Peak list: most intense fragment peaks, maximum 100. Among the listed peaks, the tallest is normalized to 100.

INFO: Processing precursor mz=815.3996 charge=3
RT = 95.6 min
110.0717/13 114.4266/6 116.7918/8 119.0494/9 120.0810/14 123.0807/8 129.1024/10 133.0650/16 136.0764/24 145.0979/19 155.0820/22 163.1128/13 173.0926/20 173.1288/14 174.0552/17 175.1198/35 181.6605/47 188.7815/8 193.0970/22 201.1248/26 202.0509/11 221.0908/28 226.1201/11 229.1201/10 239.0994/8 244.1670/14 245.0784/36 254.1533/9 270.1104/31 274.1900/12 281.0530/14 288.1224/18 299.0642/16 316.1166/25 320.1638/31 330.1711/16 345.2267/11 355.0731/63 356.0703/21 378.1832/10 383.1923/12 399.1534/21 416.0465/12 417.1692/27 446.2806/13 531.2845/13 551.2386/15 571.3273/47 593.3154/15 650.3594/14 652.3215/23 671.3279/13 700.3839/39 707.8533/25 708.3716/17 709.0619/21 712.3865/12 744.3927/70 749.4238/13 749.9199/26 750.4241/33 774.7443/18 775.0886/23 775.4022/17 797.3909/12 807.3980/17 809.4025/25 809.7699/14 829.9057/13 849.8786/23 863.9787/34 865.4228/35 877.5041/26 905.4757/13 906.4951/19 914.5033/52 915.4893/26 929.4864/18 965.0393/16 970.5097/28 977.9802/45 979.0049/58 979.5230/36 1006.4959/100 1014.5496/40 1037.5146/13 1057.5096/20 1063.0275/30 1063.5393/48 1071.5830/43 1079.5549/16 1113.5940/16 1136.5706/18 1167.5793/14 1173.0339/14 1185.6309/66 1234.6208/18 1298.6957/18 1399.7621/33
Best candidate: GYVLGPQAEDNVWDLTPEERR (confidence 90%)
Chemical formula: C107H162N30O36
Theoretical neutral mass: 2443.1768 Da
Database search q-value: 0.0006
Source protein: Glutamine synthetase (glnA2, P9WN37)
Neutral mass: 2443.177 Da
Order not fixed by the main ion series: G1-Y2, P6-Q7, E9-D10, N11-R20
Assigned peaks: 175.1198 = y1 | 707.8533 = y11^2 | 829.9057 = y13^2 | 865.4228 = y14^2 | 977.9802 = y16^2 | 1006.4959 = y17^2 | 1063.0275 = y18^2 | 221.0908 = b2 | 320.1638 = b3 | 193.0970 = a2 | 809.4025 = parent-18^3 | 136.0764 = imm Y

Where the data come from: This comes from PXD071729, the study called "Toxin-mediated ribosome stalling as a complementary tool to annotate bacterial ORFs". Sample source (organism): Mycobacterium tuberculosis H37Rv. The digesting enzyme was trypsin. Run on Orbitrap Eclipse.